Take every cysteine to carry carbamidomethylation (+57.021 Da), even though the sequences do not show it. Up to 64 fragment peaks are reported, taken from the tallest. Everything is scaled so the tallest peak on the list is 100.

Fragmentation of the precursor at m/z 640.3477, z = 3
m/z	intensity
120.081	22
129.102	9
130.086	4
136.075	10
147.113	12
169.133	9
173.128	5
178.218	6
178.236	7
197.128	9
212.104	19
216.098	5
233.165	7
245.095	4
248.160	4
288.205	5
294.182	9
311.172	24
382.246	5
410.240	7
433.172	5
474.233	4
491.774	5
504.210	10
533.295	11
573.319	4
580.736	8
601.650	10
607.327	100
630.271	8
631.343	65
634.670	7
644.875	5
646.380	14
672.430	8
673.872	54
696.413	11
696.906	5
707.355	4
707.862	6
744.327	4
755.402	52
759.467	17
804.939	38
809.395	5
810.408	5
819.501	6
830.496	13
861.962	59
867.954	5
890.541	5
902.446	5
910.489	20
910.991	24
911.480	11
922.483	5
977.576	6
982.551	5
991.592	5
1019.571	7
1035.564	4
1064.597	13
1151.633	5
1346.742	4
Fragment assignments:
| m/z | ion |
|---|---|
| 147.11 | y1+ |
| 294.18 | y2+ |
| 1346.74 | y11+ |
| 673.87 | y11++ |
| 755.40 | y12++ |
| 804.94 | y13++ |
| 861.96 | y14++ |
| 910.49 | y15++ |
| 607.33 | y15+++ |
| 197.13 | b2+ |
| 311.17 | b3+ |
| 410.24 | b4+ |
| 129.10 | y1-H2O+ |
| 130.09 | y1-NH3+ |
| 573.32 | y9-NH3++ |
| 169.13 | a2+ |
| 382.25 | a4+ |
| 634.67 | parent-NH3+++ |
| 212.10 | PN internal |
| 474.23 | PNVY internal |
| 120.08 | imm. F |
| 136.08 | imm. Y |
| 910.99 | y15++ M+1 |
Call: VPNVYPSDRLEIELFK
Chance of being right: 90%
Modified residues: none
Formula: C89H139N21O26
Theoretical neutral mass: 1918.0200 Da
Precursor mass error: +0.7 ppm
Explained intensity: 60%
Backbone bonds with an ion: 7 of 15
Residues whose order the peaks leave open: P6-L14

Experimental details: The protein sample was treated with trypsin for digestion. MS instrument: Orbitrap Fusion Lumos | fragmentation: HCD.